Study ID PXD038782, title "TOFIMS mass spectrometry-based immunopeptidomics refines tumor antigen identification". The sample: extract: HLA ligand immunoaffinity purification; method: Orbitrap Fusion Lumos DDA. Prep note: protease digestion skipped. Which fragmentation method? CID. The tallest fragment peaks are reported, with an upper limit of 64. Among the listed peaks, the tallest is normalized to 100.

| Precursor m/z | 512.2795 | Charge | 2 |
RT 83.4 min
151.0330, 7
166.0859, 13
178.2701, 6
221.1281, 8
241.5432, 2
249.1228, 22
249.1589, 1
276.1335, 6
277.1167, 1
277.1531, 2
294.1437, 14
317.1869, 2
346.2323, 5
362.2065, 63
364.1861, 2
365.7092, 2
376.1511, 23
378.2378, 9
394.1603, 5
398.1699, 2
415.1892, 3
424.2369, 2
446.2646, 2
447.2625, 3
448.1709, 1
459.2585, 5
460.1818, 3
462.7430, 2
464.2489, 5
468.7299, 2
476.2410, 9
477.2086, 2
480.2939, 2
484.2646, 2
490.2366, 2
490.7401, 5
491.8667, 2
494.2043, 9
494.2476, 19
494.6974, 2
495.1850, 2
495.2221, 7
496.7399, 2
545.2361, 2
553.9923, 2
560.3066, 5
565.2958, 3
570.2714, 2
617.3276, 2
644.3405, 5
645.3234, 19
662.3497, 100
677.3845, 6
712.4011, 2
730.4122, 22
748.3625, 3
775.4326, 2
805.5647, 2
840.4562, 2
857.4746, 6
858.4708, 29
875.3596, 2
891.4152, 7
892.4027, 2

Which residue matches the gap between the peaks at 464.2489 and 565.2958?
Difference 101.0469, in line with threonine (T) (residue mass 101.0477).

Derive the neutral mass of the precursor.
Subtract 1.00728 from the m/z and multiply the result by 2: 1022.544 Da.

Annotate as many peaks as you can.
166.09 (y1 +F), 294.14 (y2 +Q), 464.25 (y4 +GL), 565.30 (y5 +T), 662.35 (y6 +P), 775.43 (y7 +L), 249.12 (b2 +TF), 362.21 (b3 +L), 459.26 (b4 +P), 560.31 (b5 +T), 617.33 (b6 +G), 730.41 (b7 +L), 858.47 (b8 +Q), 276.13 (y2-H2O), 277.12 (y2-NH3), 644.34 (y6-H2O), 645.32 (y6-NH3), 712.40 (b7-H2O), 840.46 (b8-H2O), 221.13 (a2)

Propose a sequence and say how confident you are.
TFLPTGLQF
Estimated probability: 0.99
Alternatives: nothing close

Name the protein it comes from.
Carboxypeptidase Q (CPQ, Q9Y646), residues 367 to 375.